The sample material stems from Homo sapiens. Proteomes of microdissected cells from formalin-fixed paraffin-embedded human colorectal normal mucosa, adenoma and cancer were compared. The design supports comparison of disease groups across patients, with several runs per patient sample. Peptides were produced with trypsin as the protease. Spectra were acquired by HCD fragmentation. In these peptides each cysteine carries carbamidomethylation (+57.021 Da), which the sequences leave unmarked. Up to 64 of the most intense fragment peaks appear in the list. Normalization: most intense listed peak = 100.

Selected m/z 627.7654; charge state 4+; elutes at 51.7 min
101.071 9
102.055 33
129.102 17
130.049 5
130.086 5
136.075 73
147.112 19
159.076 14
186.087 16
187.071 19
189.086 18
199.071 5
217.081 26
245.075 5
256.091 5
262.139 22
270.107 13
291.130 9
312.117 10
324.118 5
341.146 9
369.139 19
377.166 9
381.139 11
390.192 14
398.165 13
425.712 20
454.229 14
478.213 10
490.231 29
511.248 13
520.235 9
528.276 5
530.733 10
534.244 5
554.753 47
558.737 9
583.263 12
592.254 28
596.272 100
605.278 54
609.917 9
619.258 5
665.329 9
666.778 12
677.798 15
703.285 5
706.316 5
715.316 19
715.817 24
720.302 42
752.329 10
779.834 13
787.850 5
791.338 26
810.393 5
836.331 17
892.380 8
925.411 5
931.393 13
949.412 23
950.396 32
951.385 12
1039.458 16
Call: RELEHNAEETYGENDENTDDK, 0.99
Formula: C100H150N30O46
Calculated monoisotopic mass: 2507.0320 Da
Error: +0.2 ppm
Share of listed intensity explained: 65%
Backbone bonds with an ion: 15 of 20
Neutral mass: 2507.032 Da
Stretches of unproven order: R1-E4, Y11-G12, D15-E16
Peak annotations: 596.272 b10-H2O(2+), 136.075 imm. Y, 605.278 b10(2+), 554.753 b9(2+), 102.055 imm. E, 490.231 b8(2+), 592.254 y5, 217.081 TD internal, 715.817 b12(2+) M+1, 262.139 y2, 425.712 b7(2+), 187.071 GE internal, 715.316 b12(2+), 147.112 y1, 189.086 y3(2+), 836.331 y7, 129.102 y1-H2O, 186.087 NA internal, 677.798 b11-H2O(2+), 390.192 b6(2+), 159.076 GE-CO internal, 511.248 b4-NH3, 779.834 b13(2+), 478.213 y4, 377.166 y3, 665.329 b5, 520.235 b13(3+), 703.285 y6-H2O, 199.071 TD-H2O internal, 706.316 b12-H2O(2+), 130.086 y1-NH3, 528.276 b4, 245.075 DE internal